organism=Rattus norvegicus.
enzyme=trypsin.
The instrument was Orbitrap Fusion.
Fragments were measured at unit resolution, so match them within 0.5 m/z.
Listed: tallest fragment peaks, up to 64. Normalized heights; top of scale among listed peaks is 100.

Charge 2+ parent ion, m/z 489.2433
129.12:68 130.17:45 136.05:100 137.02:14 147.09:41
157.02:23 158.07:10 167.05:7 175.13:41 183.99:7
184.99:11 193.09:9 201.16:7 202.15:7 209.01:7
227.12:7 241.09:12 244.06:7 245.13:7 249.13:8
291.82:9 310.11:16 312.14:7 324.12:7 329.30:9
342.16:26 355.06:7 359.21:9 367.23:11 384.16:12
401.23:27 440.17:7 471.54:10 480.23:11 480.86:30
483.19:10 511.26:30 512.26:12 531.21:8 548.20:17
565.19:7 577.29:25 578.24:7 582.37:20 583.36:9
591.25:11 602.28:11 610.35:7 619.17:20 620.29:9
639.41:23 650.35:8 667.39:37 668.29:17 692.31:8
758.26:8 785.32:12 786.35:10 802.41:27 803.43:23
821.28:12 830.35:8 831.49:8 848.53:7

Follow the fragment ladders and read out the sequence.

For the precursor at m/z 489.2433 in charge state 2+, the neutral mass is 976.472 Da.

Reading from the C-terminal end, the y series starts at water plus a proton (19.018):
y1 175.13: +156.11 = R
y3 359.21: +184.08 = a gap that may be A + L/I, or P + S (this step gives no order)
y5 577.29: +218.08 = a gap that may be A + F, or A + M(+15.99), or M + S (this step gives no order)
y6 692.31: +115.02 = D
y7 821.28: +128.97 = E
Mass difference, last y ion to MH+: 156.20 = R

Reading the b ions from the N-terminus, with a proton (1.007) as the start:
b? 401.23: +400.22 = an unread stretch
b? 548.20: +146.97 = F
b? 619.17: +70.97 = A
From the last b ion up to MH+ less water: 340.30 = an unread stretch

That gives REDFA(184.08 Da)R; these steps do not settle the rest.

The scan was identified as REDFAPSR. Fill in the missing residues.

PS accounts for the 184.08 gap (calc. 184.085).
Calculated mass 976.473 Da; observed 976.472 Da.

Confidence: confident
Fragment ions:
  129.12 a1
  157.02 y1-H2O
  175.13 y1
  244.06 y2-H2O
  245.13 y2-NH3
  342.16 y3-NH3
  359.21 y3
  384.16 b3-NH3
  401.23 b3
  480.23 precursor-H2O 2+
  531.21 b4-NH3
  548.20 b4
  577.29 y5
  578.24 y5 M+1
  602.28 b5-NH3
  619.17 b5
  620.29 b5 M+1
  692.31 y6
  785.32 b7-H2O
  821.28 y7